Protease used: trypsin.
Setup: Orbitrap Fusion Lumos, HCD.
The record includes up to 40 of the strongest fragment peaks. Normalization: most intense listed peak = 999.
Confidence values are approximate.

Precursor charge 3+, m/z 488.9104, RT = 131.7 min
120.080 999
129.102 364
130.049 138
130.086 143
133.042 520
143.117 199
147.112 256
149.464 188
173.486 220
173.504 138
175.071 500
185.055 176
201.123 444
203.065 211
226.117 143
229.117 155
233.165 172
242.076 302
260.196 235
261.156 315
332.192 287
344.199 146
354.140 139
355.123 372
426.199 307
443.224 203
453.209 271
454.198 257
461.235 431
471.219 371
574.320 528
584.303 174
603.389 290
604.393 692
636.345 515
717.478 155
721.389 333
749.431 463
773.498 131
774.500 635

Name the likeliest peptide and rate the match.
QQDVLC(cam)FLEANK - firm, 99%

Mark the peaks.
147.112 -> y_1, 261.156 -> y_2, 332.192 -> y_3, 461.235 -> y_4, 574.320 -> y_5, 721.389 -> y_6, 471.219 -> b_4, 584.303 -> b_5, 129.102 -> y_1-H2O, 130.086 -> y_1-NH3, 443.224 -> y_4-H2O, 354.140 -> b_3-H2O, 355.123 -> b_3-NH3, 453.209 -> b_4-H2O, 454.198 -> b_4-NH3, 120.080 -> Imm-F, 133.042 -> Imm-C(cam)

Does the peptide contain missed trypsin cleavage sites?
None.